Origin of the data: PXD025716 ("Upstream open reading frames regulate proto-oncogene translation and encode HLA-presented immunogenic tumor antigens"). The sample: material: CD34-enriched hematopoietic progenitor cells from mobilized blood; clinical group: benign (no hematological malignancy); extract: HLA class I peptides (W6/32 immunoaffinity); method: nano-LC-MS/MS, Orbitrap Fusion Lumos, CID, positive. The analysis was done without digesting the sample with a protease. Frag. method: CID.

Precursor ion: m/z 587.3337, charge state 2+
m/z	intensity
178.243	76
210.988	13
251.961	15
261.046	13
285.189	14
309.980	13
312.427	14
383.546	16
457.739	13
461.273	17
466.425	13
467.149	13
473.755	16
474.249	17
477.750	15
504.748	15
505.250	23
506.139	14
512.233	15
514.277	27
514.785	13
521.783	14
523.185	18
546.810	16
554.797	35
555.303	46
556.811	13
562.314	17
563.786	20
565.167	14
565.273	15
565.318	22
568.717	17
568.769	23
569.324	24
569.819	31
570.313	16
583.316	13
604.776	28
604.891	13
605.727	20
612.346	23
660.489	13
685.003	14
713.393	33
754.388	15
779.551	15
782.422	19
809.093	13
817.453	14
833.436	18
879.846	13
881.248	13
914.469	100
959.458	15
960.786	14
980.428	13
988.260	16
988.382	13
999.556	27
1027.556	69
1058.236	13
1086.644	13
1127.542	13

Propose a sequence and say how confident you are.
{"AIREAATSNLK": 0.98}

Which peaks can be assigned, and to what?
{"y4": 461.273, "y5": 562.314, "y8": 833.436, "b6": 612.346, "b7": 713.393, "b9": 914.469, "b9++": 457.739, "b10": 1027.556, "b10++": 514.277, "b8-H2O": 782.422, "a10": 999.556}

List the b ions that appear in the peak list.
b6, b7, b9 and b10.

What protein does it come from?
Serine/threonine-protein phosphatase 2A 65 kDa regulatory subunit A alpha isoform (PPP2R1A, P30153), residues 457 to 467.